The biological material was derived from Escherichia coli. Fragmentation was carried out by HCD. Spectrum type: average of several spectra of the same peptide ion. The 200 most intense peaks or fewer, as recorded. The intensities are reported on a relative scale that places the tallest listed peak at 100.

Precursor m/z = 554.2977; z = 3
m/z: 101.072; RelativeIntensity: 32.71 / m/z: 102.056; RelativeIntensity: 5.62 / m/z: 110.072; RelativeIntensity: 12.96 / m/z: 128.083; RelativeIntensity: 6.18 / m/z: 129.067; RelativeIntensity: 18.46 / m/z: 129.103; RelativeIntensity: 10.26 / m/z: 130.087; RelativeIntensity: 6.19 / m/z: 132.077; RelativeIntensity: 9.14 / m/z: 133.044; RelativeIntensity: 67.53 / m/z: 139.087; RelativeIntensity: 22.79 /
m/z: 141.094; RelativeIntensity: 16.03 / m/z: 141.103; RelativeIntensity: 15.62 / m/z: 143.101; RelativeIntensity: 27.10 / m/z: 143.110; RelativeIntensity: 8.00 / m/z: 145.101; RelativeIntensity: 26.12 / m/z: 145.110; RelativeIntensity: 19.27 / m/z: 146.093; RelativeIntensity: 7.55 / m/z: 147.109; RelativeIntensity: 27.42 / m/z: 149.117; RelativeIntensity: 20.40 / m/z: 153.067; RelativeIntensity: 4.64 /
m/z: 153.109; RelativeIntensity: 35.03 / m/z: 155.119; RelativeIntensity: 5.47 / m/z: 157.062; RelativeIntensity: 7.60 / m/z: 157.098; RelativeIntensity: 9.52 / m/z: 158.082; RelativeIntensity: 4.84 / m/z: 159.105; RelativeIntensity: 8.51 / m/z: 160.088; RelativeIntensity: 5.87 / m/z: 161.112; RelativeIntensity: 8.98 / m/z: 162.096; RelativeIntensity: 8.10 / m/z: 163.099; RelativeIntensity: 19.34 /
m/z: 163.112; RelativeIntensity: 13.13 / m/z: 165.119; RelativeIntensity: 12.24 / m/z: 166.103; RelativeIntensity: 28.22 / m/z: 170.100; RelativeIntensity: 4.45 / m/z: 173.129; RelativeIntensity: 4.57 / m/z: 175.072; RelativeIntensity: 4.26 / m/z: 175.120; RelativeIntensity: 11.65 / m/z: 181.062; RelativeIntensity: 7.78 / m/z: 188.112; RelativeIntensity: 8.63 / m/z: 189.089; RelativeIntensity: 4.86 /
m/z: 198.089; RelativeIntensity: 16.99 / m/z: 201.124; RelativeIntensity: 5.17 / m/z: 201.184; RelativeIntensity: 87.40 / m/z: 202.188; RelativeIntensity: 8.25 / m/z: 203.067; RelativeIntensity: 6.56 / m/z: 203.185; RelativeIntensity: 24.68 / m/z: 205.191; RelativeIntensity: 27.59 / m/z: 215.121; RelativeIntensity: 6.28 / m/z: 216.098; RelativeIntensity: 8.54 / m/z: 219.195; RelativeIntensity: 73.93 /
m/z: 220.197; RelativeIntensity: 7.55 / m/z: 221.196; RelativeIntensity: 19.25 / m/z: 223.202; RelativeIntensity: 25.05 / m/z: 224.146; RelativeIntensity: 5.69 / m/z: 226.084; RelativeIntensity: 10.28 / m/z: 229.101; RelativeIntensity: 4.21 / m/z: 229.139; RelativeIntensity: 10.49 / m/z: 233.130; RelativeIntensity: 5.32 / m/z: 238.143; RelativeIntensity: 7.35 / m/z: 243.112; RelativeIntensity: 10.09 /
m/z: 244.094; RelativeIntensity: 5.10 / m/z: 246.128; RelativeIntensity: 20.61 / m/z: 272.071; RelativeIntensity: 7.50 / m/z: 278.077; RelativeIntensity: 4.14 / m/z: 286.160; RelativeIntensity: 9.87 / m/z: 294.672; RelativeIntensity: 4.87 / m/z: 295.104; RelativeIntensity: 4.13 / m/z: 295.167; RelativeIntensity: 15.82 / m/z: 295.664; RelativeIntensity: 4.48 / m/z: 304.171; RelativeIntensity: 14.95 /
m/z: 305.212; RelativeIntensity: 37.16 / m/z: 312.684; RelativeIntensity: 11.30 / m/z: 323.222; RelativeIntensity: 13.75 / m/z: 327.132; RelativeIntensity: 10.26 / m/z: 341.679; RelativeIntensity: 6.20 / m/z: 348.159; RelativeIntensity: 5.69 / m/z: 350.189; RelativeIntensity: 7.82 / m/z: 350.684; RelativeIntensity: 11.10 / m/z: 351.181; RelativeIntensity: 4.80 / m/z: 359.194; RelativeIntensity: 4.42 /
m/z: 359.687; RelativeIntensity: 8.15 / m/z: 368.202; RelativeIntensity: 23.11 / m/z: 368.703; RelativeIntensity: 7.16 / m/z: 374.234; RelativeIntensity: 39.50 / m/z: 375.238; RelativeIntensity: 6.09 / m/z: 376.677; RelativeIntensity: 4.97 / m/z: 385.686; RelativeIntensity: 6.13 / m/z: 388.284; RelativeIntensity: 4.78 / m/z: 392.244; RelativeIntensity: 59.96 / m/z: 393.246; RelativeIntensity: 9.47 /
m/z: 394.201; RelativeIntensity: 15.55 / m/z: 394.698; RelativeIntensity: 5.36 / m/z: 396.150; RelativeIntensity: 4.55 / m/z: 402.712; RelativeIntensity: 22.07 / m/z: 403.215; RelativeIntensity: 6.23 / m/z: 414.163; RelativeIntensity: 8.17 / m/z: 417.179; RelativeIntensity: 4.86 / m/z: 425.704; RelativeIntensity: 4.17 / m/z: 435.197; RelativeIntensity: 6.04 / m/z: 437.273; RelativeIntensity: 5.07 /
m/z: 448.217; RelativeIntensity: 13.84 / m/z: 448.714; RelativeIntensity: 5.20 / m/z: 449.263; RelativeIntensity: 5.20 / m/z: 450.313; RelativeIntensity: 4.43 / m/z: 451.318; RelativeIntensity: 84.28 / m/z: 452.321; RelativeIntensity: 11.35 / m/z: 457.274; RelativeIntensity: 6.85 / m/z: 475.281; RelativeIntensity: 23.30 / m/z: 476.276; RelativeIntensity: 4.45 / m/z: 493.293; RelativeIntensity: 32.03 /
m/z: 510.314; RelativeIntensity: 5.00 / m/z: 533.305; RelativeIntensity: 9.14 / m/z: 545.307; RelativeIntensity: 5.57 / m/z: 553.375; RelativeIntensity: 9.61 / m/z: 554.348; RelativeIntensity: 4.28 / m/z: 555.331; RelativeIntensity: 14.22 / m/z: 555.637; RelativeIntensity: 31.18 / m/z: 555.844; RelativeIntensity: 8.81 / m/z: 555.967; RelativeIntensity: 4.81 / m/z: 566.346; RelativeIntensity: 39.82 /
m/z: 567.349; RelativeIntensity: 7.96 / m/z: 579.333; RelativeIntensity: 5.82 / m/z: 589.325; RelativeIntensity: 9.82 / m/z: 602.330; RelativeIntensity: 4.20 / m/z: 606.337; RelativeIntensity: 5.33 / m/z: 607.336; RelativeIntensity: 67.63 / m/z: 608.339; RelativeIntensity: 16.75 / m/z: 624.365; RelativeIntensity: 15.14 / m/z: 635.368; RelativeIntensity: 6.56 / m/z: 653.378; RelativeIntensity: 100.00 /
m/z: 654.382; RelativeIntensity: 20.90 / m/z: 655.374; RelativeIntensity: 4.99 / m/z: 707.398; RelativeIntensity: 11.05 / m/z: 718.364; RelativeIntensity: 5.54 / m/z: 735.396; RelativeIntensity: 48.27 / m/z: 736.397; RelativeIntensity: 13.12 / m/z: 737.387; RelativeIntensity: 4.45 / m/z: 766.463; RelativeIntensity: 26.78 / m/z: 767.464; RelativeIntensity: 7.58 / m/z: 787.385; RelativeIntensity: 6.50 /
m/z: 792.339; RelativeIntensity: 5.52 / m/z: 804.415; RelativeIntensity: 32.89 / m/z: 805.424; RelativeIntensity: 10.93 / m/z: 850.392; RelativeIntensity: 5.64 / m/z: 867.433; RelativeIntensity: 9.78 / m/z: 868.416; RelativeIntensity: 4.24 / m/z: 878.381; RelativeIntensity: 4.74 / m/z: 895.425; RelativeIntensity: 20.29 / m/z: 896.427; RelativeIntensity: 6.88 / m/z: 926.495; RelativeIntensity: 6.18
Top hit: [iTRAQ8plex]-STNQC[Carbamidomethyl]LSDK[iTRAQ8plex]
Certainty: 0.99
Theoretical neutral mass: 1659.8711 Da
Bond coverage: 8 of 8
Labelled peaks: imm Q = 101.072 | imm C(cam) = 133.044 | whole tag = 305.212 | b1 = 392.244 | b1 M+1 = 393.246 | y1 = 451.318 | y1 M+1 = 452.321 | b2-H2O = 475.281 | b2-H2O M+1 = 476.276 | b2 = 493.293 | y2 = 566.346 | y2 M+1 = 567.349 | b3-H2O = 589.325 | b3 = 607.336 | b3 M+1 = 608.339 | y3-H2O = 635.368 | y3 = 653.378 | y3 M+1 = 654.382 | y3 M+2 = 655.374 | a4 = 707.398 | b4-NH3 = 718.364 | b4 = 735.396 | b4 M+1 = 736.397 | y4 = 766.463 | y4 M+1 = 767.464 | a5 = 867.433 | b5 = 895.425 | b5 M+1 = 896.427 | y5 = 926.495